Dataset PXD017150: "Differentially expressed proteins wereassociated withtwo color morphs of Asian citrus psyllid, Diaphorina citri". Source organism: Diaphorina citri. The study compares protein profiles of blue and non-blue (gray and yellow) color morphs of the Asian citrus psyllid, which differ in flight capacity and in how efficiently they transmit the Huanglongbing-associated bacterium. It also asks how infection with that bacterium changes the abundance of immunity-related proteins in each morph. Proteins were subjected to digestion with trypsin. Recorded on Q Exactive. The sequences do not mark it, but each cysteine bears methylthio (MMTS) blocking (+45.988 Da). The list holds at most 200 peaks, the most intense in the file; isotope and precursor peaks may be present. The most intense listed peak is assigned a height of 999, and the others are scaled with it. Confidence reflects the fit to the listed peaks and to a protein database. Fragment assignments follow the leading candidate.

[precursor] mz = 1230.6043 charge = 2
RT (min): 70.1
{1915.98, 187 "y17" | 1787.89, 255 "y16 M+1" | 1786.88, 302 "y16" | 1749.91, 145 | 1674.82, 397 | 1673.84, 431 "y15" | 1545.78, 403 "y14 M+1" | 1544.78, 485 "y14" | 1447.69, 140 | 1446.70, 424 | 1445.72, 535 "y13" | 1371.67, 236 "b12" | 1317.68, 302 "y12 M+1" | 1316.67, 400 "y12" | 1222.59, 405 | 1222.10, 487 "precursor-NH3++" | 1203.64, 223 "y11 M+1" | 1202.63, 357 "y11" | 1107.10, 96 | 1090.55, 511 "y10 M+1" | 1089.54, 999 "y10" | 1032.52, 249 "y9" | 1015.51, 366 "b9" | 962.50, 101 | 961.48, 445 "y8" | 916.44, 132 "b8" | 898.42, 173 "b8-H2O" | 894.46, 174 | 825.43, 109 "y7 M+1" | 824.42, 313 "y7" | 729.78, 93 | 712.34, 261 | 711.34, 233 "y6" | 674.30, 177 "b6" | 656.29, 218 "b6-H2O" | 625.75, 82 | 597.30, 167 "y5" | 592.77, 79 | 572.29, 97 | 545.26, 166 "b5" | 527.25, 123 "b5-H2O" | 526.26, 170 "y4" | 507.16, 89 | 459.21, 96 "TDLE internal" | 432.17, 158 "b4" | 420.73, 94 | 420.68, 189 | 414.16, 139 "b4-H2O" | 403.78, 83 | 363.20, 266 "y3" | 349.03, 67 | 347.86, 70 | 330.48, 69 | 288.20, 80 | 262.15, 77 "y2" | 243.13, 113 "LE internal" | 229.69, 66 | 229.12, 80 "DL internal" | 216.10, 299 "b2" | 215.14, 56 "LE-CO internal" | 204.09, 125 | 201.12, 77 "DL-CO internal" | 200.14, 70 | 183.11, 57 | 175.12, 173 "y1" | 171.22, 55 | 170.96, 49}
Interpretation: SQTDLELEVENIGAHLNAYTSR
Probability correct: 0.99
Chemical formula: C104H166N30O39
Precursor error: +0.5 ppm
Intensity explained: 75%
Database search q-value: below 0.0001